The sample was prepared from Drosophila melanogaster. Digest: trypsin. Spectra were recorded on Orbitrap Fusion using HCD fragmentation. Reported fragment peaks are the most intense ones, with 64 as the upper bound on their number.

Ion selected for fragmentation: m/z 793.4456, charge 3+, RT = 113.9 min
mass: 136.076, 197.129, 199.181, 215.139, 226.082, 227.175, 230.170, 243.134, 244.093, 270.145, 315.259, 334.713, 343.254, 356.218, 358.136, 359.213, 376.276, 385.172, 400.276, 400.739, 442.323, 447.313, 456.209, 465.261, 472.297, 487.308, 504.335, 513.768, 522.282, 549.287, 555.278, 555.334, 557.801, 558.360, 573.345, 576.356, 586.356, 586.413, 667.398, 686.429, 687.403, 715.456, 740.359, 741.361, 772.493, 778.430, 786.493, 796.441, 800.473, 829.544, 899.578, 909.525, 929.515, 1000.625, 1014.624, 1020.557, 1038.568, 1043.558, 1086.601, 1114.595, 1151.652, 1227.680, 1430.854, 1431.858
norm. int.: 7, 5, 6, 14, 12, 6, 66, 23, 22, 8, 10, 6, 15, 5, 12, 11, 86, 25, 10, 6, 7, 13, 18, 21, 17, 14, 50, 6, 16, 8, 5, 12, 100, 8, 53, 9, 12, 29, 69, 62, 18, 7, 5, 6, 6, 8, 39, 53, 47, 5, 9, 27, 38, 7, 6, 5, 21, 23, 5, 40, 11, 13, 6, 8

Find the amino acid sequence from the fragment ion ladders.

A precursor at m/z 793.4456 with charge 3+ means a neutral mass of 2377.315 Da.

y fragments, read from the C-terminus, starting with one water and one proton (19.018):
y1 376.276: +357.258 = K(+229.16)
y2 504.335: +128.059 = Q
y3 667.398: +163.063 = Y
y4 796.441: +129.043 = E
y5 909.525: +113.084 = L/I
y6 1038.568: +129.043 = E
y7 1151.652: +113.084 = L/I
From the last y ion up to MH+: 1226.67 = a gap, left open

b ladder as read from the N-terminus, with a proton (1.007) as the base:
b1 359.213: +358.206 = E with the terminal +229.16
b2 472.297: +113.084 = L/I
b3 573.345: +101.048 = T
b4 686.429: +113.084 = L/I
b5 800.473: +114.044 = N
b6 929.515: +129.042 = E
b7 1043.558: +114.043 = N
b8 1114.595: +71.037 = A
b9 1227.680: +113.085 = L/I

Result: [TMT6plex]-ELTINENALLEIEYQK[TMT6plex], 2377.315 Da (calculated). Telling L from I takes more than these masses.

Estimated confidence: 99%
Annotated peaks:
| m/z | ion |
|---|---|
| 376.28 | y(1) |
| 667.40 | y(3) |
| 230.17 | intact tag |
| 686.43 | b(4) |
| 573.35 | b(3) |
| 796.44 | y(4) |
| 504.34 | y(2) |
| 800.47 | b(5) |
| 1114.60 | b(8) |
| 929.52 | b(6) |
| 909.53 | y(5) |
| 1043.56 | b(7) |
| 243.13 | int. LE |
| 244.09 | int. NE |
| 1038.57 | y(6) |
| 472.30 | b(2) |
| 215.14 | int. LT |
| 487.31 | y(2)-NH3 |
| 1227.68 | b(9) |
| 555.33 | b(3)-H2O |
| 358.14 | int. NEN |
| 226.08 | int. NE-H2O |
| 1151.65 | y(7) |
| 359.21 | b(1) |
| 778.43 | y(4)-H2O |
| 136.08 | imm Y |
| 227.18 | int. LL |
| 199.18 | int. LL-CO |
| 1086.60 | a(8) |
| 356.22 | int. LLE |
| 1020.56 | y(6)-H2O |
| 197.13 | int. LT-H2O |